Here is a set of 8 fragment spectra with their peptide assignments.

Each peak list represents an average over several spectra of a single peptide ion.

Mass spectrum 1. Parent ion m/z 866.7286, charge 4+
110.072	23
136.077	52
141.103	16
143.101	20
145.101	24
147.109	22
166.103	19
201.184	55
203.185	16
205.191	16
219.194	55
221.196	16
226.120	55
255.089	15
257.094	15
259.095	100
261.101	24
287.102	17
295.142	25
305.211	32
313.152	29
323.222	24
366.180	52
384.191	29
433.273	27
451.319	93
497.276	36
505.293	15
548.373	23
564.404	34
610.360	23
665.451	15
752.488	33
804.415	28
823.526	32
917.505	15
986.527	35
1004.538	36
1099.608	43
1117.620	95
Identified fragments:
- 451.319: y1
- 564.404: y2
- 665.451: y3
- 752.488: y4
- 823.526: y5
- 433.273: b1
- 804.415: b5
- 917.505: b6
- 1004.538: b7
- 1117.620: b8
- 986.527: b7-H2O
- 1099.608: b8-H2O
- 287.102: int. GGGD
- 295.142: int. PQS-H2O
- 313.152: int. PQS
- 384.191: int. PQSA
- 497.276: int. PQSAL
- 610.360: int. PQSALI
- 305.211: tag ion
Top candidate: [iTRAQ8plex]-QAQGDISIPQSALIIGGGDVAMDVASTLK[iTRAQ8plex]
Match confidence: 90%
Alternative assignments: none
Formula: C136[13C]14H255N39[15N]2O49S
Backbone bonds with an ion: 10 of 28
Source protein: NAD-dependent dihydropyrimidine dehydrogenase subunit PreT (preT, P76440)

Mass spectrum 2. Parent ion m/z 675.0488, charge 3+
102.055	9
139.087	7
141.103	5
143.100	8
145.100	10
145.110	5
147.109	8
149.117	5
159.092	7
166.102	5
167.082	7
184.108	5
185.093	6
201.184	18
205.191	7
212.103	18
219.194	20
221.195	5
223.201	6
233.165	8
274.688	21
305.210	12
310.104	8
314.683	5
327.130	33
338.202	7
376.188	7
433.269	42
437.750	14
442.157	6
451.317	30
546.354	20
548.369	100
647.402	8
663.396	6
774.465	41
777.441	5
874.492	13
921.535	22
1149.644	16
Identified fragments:
- 451.317: y1
- 548.369: y2
- 274.688: y2^2
- 663.396: y3
- 777.441: y4
- 874.492: y5
- 437.750: y5^2
- 433.269: b1
- 546.354: b2
- 774.465: b4
- 921.535: b5
- 1149.644: b7
- 647.402: a3
- 184.108: int. PN-CO
- 212.103: int. PN
- 327.130: int. DPN
- 376.188: int. EVF
- 442.157: int. DPND
- 102.055: imm(E)
- 305.210: tag ion
Top candidate: [iTRAQ8plex]-QLEVFLDPNDPK[iTRAQ8plex]
Match confidence: 99%
Alternative assignments: none
Formula: C78[13C]14H147N21[15N]2O27
Backbone bonds with an ion: 9 of 11

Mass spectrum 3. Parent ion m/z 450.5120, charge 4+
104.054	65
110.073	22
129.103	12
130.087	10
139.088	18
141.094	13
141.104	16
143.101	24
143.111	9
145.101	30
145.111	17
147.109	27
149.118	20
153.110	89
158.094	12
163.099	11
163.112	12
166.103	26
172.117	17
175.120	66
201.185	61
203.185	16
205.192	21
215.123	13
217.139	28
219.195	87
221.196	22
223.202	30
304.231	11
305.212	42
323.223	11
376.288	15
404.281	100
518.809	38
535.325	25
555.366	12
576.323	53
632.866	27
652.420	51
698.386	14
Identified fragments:
- 175.120: y1
- 555.366: y5
- 652.420: y6
- 518.809: y9^2
- 576.323: y10^2
- 632.866: y11^2
- 698.386: y12^2
- 404.281: b1
- 535.325: b2
- 158.094: y1-NH3
- 376.288: a1
- 104.054: imm(M)
- 305.212: tag ion
Top candidate: [iTRAQ8plex]-VMIDNNRPPAVLR
Match confidence: 99%
Alternative assignments: none
Formula: C71[13C]7H135N24[15N]O21S
Backbone bonds with an ion: 7 of 12
Source protein: Fructose-bisphosphate aldolase class 1 (fbaB, P0A991)

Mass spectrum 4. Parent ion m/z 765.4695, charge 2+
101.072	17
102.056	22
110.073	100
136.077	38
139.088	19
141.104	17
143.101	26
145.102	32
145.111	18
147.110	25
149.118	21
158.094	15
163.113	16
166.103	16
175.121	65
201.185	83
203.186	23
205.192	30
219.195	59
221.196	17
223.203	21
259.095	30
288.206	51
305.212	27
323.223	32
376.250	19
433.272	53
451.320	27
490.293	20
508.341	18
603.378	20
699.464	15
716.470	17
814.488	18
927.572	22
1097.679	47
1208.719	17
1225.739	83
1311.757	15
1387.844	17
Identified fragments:
- 175.121: y1
- 288.206: y2
- 814.488: y7
- 927.572: y8
- 1097.679: y10
- 433.272: b1
- 490.293: b2
- 603.378: b3
- 716.470: b4
- 158.094: y1-NH3
- 1225.739: b9-NH3
- 101.072: imm(Q)
- 102.056: imm(E)
- 305.212: tag ion
Top candidate: [iTRAQ8plex]-QGIIVNLAELR
Match confidence: 99%
Alternative assignments: none
Formula: C61[13C]7H120N19[15N]O19
Backbone bonds with an ion: 6 of 10
Source protein: Probable L,D-transpeptidase YnhG (ynhG, P76193)

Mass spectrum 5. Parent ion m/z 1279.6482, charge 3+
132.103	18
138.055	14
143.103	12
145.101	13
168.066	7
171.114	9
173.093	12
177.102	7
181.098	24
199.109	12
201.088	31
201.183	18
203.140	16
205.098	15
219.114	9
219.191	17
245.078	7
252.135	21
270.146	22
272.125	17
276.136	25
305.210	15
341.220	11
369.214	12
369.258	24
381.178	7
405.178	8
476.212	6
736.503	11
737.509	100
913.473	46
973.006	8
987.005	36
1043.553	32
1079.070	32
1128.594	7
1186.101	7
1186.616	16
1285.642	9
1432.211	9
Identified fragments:
- 132.103: y1
- 203.140: y2
- 737.509: b1
- 369.258: b1^2
- 913.473: b10^2
- 987.005: b11^2
- 1043.553: b12^2
- 1079.070: b13^2
- 1128.594: b14^2
- 1186.101: b15^2
- 1285.642: b17-NH3^2
- 171.114: int. AV
- 173.093: int. TA
- 177.102: int. GF-CO
- 181.098: int. PT-H2O
- 199.109: int. PT
- 201.088: int. AE
- 205.098: int. GF
- 219.114: int. FA
- 245.078: int. ED
- 252.135: int. PTA-H2O
- 270.146: int. PTA
- 272.125: int. AEA
- 276.136: int. FQ
- 369.214: int. PTAV
- 405.178: int. GFAE
- 305.210: tag ion
- 1186.616: b15^2 13C
Top candidate: [iTRAQ8plex]-K[iTRAQ8plex]PVNSWTC[Carbamidomethyl]EDFLAVDESFQPTAVGFAEAL
Match confidence: 90%
Alternative assignments: none
Formula: C160[13C]14H262N40[15N]2O53S
Backbone bonds with an ion: 9 of 28
Source protein: Acid stress chaperone HdeA (hdeA, P0AES9)

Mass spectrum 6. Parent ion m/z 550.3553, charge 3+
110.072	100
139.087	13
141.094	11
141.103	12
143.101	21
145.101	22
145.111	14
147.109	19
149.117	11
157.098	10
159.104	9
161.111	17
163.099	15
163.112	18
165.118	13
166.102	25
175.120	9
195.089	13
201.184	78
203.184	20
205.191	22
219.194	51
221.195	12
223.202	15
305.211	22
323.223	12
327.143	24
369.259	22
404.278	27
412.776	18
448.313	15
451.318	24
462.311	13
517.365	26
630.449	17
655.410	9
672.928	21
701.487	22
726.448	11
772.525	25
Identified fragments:
- 451.318: y1
- 655.410: y3
- 726.448: y4
- 369.259: b1^2
- 412.776: b2^2
- 462.311: b3^2
- 305.211: tag ion
Top candidate: [iTRAQ8plex]-K[iTRAQ8plex]SVAGFK[iTRAQ8plex]
Match confidence: 90%
Alternative assignments: none
Formula: C55[13C]21H129N18[15N]3O18
Backbone bonds with an ion: 5 of 6
Source protein: Large ribosomal subunit protein uL5 (rplE, P62399)

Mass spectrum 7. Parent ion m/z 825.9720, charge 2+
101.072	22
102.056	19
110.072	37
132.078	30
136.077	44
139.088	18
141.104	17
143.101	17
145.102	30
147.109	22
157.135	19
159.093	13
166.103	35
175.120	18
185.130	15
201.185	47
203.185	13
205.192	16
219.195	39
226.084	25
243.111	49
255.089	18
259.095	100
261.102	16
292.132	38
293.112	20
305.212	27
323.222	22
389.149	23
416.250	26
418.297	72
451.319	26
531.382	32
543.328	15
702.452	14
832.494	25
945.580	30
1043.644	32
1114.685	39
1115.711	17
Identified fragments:
- 418.297: b1
- 531.382: b2
- 702.452: b4
- 1043.644: b7
- 1114.685: b8
- 292.132: y2-H2O
- 293.112: y2-NH3
- 101.072: imm(Q)
- 102.056: imm(E)
- 136.077: imm(Y)
- 305.212: tag ion
Top candidate: [iTRAQ8plex]-LLGNELVAINQY
Match confidence: 90%
Alternative assignments: none
Formula: C68[13C]7H123N18[15N]O22
Backbone bonds with an ion: 5 of 11
Source protein: Bacterioferritin (bfr, P0ABD3)

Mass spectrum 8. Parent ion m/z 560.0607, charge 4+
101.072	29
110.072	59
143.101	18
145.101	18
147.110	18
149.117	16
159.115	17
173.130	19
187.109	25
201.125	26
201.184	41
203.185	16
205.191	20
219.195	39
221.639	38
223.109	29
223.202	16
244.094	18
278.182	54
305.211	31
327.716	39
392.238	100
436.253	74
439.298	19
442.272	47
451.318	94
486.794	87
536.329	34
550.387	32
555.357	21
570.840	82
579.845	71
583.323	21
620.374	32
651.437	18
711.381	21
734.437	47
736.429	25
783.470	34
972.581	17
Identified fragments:
- 451.318: y1
- 734.437: y4
- 436.253: b1
- 583.323: b2
- 711.381: b3
- 101.072: imm(Q)
- 110.072: imm(H)
- 305.211: tag ion
Top candidate: [iTRAQ8plex]-MFQLSVQDIHPGEK[iTRAQ8plex]
Match confidence: 90%
Alternative assignments: none
Formula: C86[13C]14H161N25[15N]2O28S
Backbone bonds with an ion: 5 of 13
Source protein: Multiphosphoryl transfer protein (fruB, P69811)

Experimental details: Sample species: Escherichia coli. Fragmentation method: HCD.